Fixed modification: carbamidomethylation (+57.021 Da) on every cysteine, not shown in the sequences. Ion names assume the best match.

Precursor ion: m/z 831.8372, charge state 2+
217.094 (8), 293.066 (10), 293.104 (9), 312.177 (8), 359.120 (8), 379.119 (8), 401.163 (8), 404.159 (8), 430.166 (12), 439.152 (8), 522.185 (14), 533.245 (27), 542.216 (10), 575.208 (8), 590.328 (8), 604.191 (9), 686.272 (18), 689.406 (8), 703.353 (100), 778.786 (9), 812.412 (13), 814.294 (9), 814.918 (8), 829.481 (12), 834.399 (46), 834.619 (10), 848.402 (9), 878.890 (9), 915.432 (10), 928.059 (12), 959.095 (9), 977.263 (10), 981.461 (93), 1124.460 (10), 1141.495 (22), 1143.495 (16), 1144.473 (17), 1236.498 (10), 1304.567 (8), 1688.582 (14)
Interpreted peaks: y4 = 533.25 | y6 = 703.35 | y7 = 834.40 | y8 = 981.46 | y9 = 1141.50 | y10 = 1304.57 | b4 = 359.12 | b5 = 522.19 | y9-NH3 = 1124.46
Putative peptide: N(deam)GEGYCFMGLCPTR
Assignment confidence: fairly confident, 90%
Modifications: deamidation on N1
Calculated mass: 1661.6636 Da
Precursor error: -2.3 ppm
Intensity explained: 51%
Bonds covered: 6 of 13
Protein: Disintegrin and metalloproteinase domain-containing protein 7 (Adam7, O35227)
Protein's organism: Mus musculus
Order not fixed by the main ion series: N1-G4, G9-L10, C11-R14

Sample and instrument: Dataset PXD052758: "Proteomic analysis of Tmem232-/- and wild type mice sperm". Derived from Mus musculus. Sample details: material: sperm from caudal epididymis; time: 8 weeks old; multiplexed genotypes: Tmem232 knockout and wild type. The peptides result from digestion with trypsin. Instrument: timsTOF Pro. Fragment peaks have been charge-reduced to 1+ wherever their charge could be determined.